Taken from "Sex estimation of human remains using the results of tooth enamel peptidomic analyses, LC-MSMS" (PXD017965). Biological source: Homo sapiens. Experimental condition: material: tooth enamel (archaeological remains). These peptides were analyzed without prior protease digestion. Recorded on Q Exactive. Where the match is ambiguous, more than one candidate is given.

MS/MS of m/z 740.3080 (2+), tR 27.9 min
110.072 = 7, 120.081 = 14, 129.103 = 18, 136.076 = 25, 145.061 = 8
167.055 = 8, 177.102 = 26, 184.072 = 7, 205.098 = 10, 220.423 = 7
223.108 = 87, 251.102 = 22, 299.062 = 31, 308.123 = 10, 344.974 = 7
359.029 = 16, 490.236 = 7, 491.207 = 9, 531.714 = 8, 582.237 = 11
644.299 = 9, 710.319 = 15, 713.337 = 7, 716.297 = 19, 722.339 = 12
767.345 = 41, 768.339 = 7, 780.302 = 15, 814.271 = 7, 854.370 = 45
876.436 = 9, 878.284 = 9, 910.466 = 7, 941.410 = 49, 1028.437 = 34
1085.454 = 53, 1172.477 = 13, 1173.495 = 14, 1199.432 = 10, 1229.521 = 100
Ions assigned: 136.076 imm(Y) | 145.061 GS internal | 223.108 a2+ | 251.102 b2+ | 308.123 b3+ | 490.236 y6+ | 710.319 y8+ | 767.345 y9+ | 854.370 y10+ | 941.410 y11+ | 1028.437 y12+ | 1085.454 y13+ | 1172.477 y14+ | 1229.521 y15+
Best candidate: SYGSGSSSGGYRGGSGG
How sure: secure
Other possibilities: -
Formula: C58H86N20O26 | Theoretical neutral mass: 1478.6022 Da | Matched intensity: 63% | Backbone bonds with an ion: 9 of 16 | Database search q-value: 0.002 | Order not shown by the fragments: S1-Y2, G10-Y11, R12-G17